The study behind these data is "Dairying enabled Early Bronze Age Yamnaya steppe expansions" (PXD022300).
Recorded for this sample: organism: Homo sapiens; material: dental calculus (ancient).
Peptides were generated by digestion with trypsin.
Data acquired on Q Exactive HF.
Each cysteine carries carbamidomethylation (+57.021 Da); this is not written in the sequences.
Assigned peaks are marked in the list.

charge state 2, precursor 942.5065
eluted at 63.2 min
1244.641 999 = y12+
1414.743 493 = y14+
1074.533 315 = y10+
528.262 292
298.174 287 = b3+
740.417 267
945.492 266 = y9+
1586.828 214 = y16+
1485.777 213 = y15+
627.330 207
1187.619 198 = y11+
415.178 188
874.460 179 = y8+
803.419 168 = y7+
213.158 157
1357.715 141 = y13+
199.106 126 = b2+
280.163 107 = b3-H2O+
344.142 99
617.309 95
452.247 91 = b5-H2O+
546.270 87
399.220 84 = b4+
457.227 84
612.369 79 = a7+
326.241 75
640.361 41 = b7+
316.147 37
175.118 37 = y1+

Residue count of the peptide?
It contains 19 residues.

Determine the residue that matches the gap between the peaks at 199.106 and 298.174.
With a residue mass of 99.068, valine (V) matches the gap of 99.068.

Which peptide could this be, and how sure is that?
TPVTAGLGLEAAGVELTER [0.99]

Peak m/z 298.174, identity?
The peak at m/z 298.174 is assigned to b3+, which represents the first 3 residues (TPV), charge 1+.

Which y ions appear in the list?
y1, y7, y8, y9, y10, y11, y12, y13, y14, y15 and y16.

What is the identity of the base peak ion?
The peak at m/z 1244.641 is assigned to y12+, which represents the last 12 residues (GLEAAGVELTER), charge 1+.

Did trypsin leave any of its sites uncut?
No missed cleavages.